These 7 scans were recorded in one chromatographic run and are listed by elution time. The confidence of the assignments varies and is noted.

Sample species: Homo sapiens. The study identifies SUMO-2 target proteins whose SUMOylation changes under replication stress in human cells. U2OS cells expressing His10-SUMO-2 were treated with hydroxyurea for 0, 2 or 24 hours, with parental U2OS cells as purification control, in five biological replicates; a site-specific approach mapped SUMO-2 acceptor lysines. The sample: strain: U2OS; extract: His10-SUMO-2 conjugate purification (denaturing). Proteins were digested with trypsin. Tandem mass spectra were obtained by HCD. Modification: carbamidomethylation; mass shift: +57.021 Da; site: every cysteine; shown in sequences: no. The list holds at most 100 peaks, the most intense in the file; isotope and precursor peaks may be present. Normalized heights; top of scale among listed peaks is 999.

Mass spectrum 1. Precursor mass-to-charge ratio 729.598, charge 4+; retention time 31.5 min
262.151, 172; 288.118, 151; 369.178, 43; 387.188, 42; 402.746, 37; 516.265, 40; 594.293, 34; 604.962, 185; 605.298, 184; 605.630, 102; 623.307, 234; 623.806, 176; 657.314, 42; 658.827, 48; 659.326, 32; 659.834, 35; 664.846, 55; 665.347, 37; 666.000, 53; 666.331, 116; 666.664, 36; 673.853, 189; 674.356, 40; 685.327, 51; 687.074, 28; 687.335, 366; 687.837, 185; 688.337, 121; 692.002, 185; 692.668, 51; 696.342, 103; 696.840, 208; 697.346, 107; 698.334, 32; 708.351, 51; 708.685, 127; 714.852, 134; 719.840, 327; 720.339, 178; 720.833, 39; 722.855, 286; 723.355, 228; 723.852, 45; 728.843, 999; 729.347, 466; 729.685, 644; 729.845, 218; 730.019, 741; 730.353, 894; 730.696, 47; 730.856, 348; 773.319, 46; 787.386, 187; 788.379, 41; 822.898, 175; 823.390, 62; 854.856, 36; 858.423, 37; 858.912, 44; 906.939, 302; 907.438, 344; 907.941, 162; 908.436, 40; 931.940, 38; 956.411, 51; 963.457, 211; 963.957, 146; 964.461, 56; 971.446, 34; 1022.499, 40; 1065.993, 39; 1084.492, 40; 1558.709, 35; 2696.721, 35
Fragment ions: 288.12 -> b3+ | 369.18 -> b4-H2O+ | 387.19 -> b4+ | 604.96 -> y19+++ | 605.30 -> y19+++ M+1 | 605.63 -> y19+++ M+2 | 623.31 -> y12++ | 623.81 -> y12++ M+1 | 657.31 -> b7+ | 658.83 -> y13++ | 659.33 -> y13++ M+1 | 687.34 -> y14++ | 687.84 -> y14++ M+1 | 688.34 -> y14++ M+2 | 722.86 -> y15++ | 723.36 -> y15++ M+1 | 723.85 -> y15++ M+2 | 729.35 -> precursor++++ | 787.39 -> y16++ | 822.90 -> y17++ | 858.42 -> y18++ | 906.94 -> y19++ | 907.44 -> y19++ M+1 | 907.94 -> y19++ M+2 | 908.44 -> y19++ M+3 | 1084.49 -> b11-H2O+
Peptide candidates:
1. SAEVQAAQSTEPAAEAGAPEGEGHRGGPPR via the M+1 peak (90%)
Calculated mass: 2913.3601 Da | Observed mass: 2914.363 Da (M+1 peak) | Order not shown by the fragments: S1-E3, Q5-A7, Q8-E11, P19-R30

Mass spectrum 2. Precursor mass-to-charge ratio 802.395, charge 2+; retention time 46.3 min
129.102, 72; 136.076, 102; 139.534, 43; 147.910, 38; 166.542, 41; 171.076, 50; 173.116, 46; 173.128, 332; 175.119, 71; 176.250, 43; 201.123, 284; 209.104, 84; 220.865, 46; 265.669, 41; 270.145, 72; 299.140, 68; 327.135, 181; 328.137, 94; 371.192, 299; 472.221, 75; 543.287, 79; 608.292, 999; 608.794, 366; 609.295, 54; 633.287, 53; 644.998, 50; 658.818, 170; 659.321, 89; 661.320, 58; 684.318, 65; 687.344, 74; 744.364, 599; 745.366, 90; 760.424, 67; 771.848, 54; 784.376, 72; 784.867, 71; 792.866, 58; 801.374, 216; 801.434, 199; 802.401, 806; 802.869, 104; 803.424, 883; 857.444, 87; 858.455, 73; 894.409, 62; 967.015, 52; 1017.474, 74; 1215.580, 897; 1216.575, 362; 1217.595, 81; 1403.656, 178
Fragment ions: 173.13 -> a2+ | 175.12 -> y1+ | 201.12 -> b2+ | 270.15 -> b3-H2O+ | 371.19 -> b4-H2O+ | 472.22 -> int PTCL | 543.29 -> y5+ | 608.29 -> y12++ | 608.79 -> y12++ M+1 | 609.30 -> y12++ M+2 | 658.82 -> y13++ | 659.32 -> y13++ M+1 | 687.34 -> y7+ | 744.36 -> y8+ | 745.37 -> y8+ M+1 | 857.44 -> y9+ | 858.46 -> y9+ M+1 | 1017.47 -> y10+ | 1215.58 -> y12+ | 1216.58 -> y12+ M+1 | 1403.66 -> y14+
Peptide candidates:
1. SISTPTCLGGSPAAER (90%)
Calculated mass: 1602.7672 Da | Observed mass: 1602.775 Da | Order not shown by the fragments: S1-I2, P5-T6, G10-S11, P12-E15

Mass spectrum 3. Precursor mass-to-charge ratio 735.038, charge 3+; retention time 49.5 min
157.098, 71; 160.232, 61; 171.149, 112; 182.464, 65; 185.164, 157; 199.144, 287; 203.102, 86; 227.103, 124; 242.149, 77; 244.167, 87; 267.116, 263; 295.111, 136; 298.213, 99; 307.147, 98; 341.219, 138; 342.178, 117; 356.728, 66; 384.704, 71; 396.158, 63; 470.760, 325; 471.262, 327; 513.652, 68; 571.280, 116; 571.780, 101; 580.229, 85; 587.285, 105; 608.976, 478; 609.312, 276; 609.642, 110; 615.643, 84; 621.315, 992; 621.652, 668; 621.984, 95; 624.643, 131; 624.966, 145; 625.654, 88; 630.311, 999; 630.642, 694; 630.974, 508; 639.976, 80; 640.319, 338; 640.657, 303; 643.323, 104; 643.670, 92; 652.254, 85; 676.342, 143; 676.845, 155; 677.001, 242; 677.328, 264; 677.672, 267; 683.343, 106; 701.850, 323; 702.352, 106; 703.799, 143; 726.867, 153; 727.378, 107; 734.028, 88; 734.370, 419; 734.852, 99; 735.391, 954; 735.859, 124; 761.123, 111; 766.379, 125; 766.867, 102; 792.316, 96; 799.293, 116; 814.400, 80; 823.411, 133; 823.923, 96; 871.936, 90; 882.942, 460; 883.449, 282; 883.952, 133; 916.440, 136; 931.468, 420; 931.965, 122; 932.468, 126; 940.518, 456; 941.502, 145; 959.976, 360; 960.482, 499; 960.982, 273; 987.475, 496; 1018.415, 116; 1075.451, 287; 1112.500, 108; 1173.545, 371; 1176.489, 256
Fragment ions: 157.10 -> b1+ | 342.18 -> b3+ | 571.28 -> y10++ | 571.78 -> y10++ M+1 | 621.32 -> y17+++ | 621.65 -> y17+++ M+1 | 621.98 -> y17+++ M+2 | 640.32 -> y18+++ | 640.66 -> y18+++ M+1 | 676.34 -> y12++ | 676.85 -> y12++ M+1 | 726.87 -> y13++ | 882.94 -> y16++ | 883.45 -> y16++ M+1 | 883.95 -> y16++ M+2 | 931.47 -> y17++ | 931.97 -> y17++ M+1 | 932.47 -> y17++ M+2 | 959.98 -> y18++ | 960.48 -> y18++ M+1 | 960.98 -> y18++ M+2 | 987.48 -> y8+
Peptide candidates:
1. [Carbamyl]-LQGPPSQTPLPGPHHPDQTR (90%)
Calculated mass: 2202.0930 Da | Observed mass: 2202.092 Da | Order not shown by the fragments: P5-Q7, P9-L10, P11-G12, P13-R20

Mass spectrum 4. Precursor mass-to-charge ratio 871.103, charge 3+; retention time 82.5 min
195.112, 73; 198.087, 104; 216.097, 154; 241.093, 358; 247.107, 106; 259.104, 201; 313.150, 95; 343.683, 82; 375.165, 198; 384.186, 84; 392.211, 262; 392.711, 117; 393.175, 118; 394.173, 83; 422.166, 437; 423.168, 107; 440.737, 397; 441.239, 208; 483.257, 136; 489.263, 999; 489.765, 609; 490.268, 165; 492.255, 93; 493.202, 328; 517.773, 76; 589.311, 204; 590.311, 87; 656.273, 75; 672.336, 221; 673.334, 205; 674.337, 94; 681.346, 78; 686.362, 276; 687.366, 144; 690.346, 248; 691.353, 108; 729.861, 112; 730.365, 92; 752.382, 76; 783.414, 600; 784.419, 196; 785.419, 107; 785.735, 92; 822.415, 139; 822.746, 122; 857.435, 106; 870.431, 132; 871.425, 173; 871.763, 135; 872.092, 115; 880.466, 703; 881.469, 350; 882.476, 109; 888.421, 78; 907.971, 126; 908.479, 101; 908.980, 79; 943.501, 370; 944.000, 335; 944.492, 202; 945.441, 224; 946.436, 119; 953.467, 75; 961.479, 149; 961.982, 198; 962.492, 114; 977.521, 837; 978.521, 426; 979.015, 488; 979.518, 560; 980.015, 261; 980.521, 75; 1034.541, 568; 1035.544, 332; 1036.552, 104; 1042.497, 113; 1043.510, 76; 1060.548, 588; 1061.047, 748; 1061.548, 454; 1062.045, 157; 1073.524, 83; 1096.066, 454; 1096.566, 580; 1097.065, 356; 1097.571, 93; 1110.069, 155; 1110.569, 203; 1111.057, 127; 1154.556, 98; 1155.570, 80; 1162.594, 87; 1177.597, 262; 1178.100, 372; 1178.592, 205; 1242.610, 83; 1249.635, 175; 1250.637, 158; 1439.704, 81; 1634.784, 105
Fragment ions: 393.18 -> a3+ | 907.97 -> y16++ | 908.48 -> y16++ M+1 | 908.98 -> y16++ M+2 | 943.50 -> y17++ | 944.00 -> y17++ M+1 | 1060.55 -> y19++ | 1061.05 -> y19++ M+1 | 1061.55 -> y19++ M+2 | 1062.05 -> y19++ M+3 | 1096.07 -> y20++ | 1096.57 -> y20++ M+1 | 1097.07 -> y20++ M+2 | 1097.57 -> y20++ M+3 | 1177.60 -> y21++ | 1178.10 -> y21++ M+1 | 1178.59 -> y21++ M+2 | 1242.61 -> y11-NH3+
Peptide candidates:
1. [Acetyl]-SQYAYAAQNLLSHHDSHSSVILK (90%)
Calculated mass: 2610.2827 Da | Observed mass: 2610.287 Da | Order not shown by the fragments: S1-Q2, Y5-A6, Q8-K23

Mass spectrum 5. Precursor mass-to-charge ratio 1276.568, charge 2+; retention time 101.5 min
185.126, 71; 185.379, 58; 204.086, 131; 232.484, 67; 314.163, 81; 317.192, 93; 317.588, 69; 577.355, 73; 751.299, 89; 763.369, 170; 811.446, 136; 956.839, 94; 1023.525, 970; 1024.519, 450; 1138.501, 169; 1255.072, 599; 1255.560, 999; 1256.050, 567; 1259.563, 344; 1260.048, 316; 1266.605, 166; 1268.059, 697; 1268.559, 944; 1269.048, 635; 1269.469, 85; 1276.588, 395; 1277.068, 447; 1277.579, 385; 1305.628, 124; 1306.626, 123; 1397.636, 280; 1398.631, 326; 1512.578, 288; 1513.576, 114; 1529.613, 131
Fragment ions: 185.13 -> int LA | 317.19 -> y3+ | 751.30 -> b7-NH3+ | 811.45 -> y7+ | 1023.53 -> y9+ | 1024.52 -> y9+ M+1 | 1266.61 -> y11+ | 1268.06 -> precursor-NH3++ | 1268.56 -> precursor-NH3++ M+1 | 1397.64 -> y12+ | 1398.63 -> y12+ M+1 | 1512.58 -> b13-NH3+ | 1513.58 -> b13-NH3+ M+1 | 1529.61 -> b13+
Peptide candidates:
1. [Carbamyl]-HGVSQTDCNIMQDPDFSFLAAR (90%)
Calculated mass: 2551.1220 Da | Observed mass: 2551.121 Da | Order not shown by the fragments: H1-I10, Q12-D13, P14-D15, F16-L19, A20-R22

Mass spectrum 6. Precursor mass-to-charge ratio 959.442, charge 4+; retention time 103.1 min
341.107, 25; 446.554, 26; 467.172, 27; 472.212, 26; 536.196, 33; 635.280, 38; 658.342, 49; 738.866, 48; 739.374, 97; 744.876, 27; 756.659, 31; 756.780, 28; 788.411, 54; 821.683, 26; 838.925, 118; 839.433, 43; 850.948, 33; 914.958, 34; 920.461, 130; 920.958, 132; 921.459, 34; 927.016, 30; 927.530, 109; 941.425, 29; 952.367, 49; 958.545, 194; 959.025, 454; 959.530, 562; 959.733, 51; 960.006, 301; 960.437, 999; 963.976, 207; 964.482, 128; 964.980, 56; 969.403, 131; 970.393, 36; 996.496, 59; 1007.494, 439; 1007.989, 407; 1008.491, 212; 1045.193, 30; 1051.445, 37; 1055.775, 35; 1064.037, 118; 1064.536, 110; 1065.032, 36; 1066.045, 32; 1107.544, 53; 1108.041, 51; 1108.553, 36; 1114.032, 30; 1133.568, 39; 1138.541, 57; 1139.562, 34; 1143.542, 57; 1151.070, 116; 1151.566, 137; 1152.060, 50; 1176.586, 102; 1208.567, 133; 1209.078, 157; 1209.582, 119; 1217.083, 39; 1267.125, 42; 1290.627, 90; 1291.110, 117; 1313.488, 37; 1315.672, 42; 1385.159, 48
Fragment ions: 536.20 -> b4+ | 738.87 -> y12++ | 788.41 -> y13++ | 838.93 -> y14++ | 839.43 -> y14++ M+1 | 920.46 -> y15++ | 920.96 -> y15++ M+1 | 921.46 -> y15++ M+2 | 952.37 -> b8-NH3+ | 963.98 -> y16++ | 964.48 -> y16++ M+1 | 964.98 -> y16++ M+2 | 969.40 -> b8+ | 1007.49 -> y17++ | 1007.99 -> y17++ M+1 | 1008.49 -> y17++ M+2 | 1051.45 -> b9-NH3+ | 1064.04 -> y18++ | 1064.54 -> y18++ M+1 | 1065.03 -> y18++ M+2 | 1107.54 -> y19++ | 1108.04 -> y19++ M+1 | 1143.54 -> y30+++ | 1151.07 -> y20++ | 1151.57 -> y20++ M+1 | 1152.06 -> y20++ M+2 | 1208.57 -> y21++ | 1209.08 -> y21++ M+1 | 1209.58 -> y21++ M+2
Peptide candidates:
1. YNEENYGVVSTYDSSLSSYTVPLERDNSEEFLK (90%)
Calculated mass: 3833.7432 Da | Observed mass: 3833.739 Da | Order not shown by the fragments: Y1-E3, N5-V8, V9-Y12, P22-K33

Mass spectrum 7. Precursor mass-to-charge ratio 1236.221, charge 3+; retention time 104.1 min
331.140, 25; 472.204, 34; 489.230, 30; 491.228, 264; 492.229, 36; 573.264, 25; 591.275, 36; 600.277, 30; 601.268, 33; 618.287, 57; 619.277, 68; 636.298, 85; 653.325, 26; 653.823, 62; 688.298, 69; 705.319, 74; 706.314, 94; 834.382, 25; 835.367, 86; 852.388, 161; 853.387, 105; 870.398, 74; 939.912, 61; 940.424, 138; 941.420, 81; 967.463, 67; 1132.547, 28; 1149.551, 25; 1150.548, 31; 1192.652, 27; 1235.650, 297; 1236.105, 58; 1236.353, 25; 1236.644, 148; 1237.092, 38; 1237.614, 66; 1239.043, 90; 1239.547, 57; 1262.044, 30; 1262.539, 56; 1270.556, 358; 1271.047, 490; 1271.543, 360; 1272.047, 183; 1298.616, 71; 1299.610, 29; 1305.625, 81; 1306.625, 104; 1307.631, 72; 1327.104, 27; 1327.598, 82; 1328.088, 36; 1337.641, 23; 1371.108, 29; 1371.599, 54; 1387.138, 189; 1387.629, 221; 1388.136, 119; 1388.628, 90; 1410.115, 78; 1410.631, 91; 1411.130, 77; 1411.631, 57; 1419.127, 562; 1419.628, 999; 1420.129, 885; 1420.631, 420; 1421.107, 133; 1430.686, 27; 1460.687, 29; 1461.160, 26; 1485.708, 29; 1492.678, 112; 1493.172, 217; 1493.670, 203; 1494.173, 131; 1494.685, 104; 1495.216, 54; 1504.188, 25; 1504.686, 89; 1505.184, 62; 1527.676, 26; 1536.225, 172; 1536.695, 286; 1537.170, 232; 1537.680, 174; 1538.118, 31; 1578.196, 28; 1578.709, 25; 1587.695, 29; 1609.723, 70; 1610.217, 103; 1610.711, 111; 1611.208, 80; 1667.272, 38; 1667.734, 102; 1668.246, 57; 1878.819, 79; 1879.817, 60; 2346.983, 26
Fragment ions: 472.20 -> b5-NH3+ | 489.23 -> b5+ | 491.23 -> y4+ | 492.23 -> y4+ M+1 | 601.27 -> y5-H2O+ | 618.29 -> b6-H2O+ | 619.28 -> y5+ | 636.30 -> b6+ | 688.30 -> y6-H2O+ | 705.32 -> b7-H2O+ | 706.31 -> y6+ | 835.37 -> y7-H2O+ | 852.39 -> b8-H2O+ | 853.39 -> b8-H2O+ M+1 | 870.40 -> b8+ | 939.91 -> y18++ | 940.42 -> y8+ | 941.42 -> y8+ M+1 | 967.46 -> b9+ | 1149.55 -> b11-H2O+ | 1150.55 -> b11-NH3+ | 1270.56 -> y24++ | 1271.05 -> y24++ M+1 | 1271.54 -> y24++ M+2 | 1272.05 -> y24++ M+3 | 1298.62 -> y12+ | 1299.61 -> y12+ M+1 | 1327.10 -> y25++ | 1327.60 -> b26++ | 1387.14 -> y27-CH4SO++ | 1387.63 -> y27-CH4SO++ M+1 | 1388.14 -> y27-CH4SO++ M+2 | 1388.63 -> y27-CH4SO++ M+3 | 1410.12 -> y27-H2O++ | 1419.13 -> y27++ | 1419.63 -> y27++ M+1 | 1420.13 -> y27++ M+2 | 1420.63 -> y27++ M+3 | 1492.68 -> y28++ | 1493.17 -> y28++ M+1 | 1493.67 -> y28++ M+2 | 1494.17 -> y28++ M+3 | 1527.68 -> y29-NH3++ | 1536.70 -> b15-NH3+ | 1587.70 -> y15+ | 1609.72 -> y30++ | 1610.22 -> y30++ M+1 | 1610.71 -> y30++ M+2 | 1611.21 -> y30++ M+3 | 1878.82 -> y18+ | 1879.82 -> y18+ M+1
Peptide candidates:
1. SSSLNFSFPSLPTMGQM[Oxidation]PGHSSDTSGLSFSQPSCK (45%)
2. SSSLNFSFPSLPTM[Oxidation]GQMPGHSSDTSGLSFSQPSCK (45%)
These differ only in where the modification sits.
Observed mass: 3705.641 Da